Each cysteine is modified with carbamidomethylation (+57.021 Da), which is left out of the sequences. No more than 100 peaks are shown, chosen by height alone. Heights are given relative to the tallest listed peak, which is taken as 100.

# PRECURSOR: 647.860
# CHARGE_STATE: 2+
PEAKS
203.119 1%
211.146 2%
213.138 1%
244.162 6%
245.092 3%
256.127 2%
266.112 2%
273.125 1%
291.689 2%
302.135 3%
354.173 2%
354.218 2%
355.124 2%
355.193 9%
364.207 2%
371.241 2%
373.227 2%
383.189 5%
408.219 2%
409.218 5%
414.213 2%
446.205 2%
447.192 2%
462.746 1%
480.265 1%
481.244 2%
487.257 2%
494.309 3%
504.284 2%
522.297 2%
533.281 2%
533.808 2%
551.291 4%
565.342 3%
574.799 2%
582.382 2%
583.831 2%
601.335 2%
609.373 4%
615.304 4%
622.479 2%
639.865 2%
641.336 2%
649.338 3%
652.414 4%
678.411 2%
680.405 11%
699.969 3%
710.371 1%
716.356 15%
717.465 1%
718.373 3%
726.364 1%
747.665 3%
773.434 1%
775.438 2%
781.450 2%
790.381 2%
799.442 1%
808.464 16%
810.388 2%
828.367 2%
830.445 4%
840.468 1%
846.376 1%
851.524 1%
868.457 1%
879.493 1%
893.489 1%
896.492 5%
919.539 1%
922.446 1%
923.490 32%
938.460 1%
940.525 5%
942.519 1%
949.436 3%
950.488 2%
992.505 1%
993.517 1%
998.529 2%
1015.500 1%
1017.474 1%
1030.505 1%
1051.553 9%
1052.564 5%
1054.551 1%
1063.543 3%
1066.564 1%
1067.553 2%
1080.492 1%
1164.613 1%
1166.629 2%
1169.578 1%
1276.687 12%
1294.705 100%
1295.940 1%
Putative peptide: LREPIAQDQPK
Assignment confidence: secure, 99%
Molecular formula: C56H95N17O18
Calculated mass: 1293.7041 Da
Matched intensity: 54%
Bonds covered: 8 of 10
Source protein: Protein FAM78A (Fam78a, Q8C552)
Organism: Mus musculus
Precursor neutral mass: 1293.705 Da
Annotation: y2 at 244.162; y4 at 487.257; y5 at 615.304; y7 at 799.442; y8 at 896.492; b5 at 609.373; b6 at 680.405; b7 at 808.464; b8 at 923.490; b9 at 1051.553; b10++ at 574.799; y3-NH3 at 355.193; y10-NH3 at 1164.613; a3 at 371.241; a6 at 652.414; precursor at 1294.705; b9 M+1 at 1052.564

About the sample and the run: Source species: Mus musculus. Experimental condition: material: sperm from caudal epididymis; time: 8 weeks old; multiplexed genotypes: Tmem232 knockout and wild type. Enzyme used for proteolysis: trypsin. What were the spectra measured on? timsTOF Pro. Fragment peaks have been charge-reduced to 1+ wherever their charge could be determined.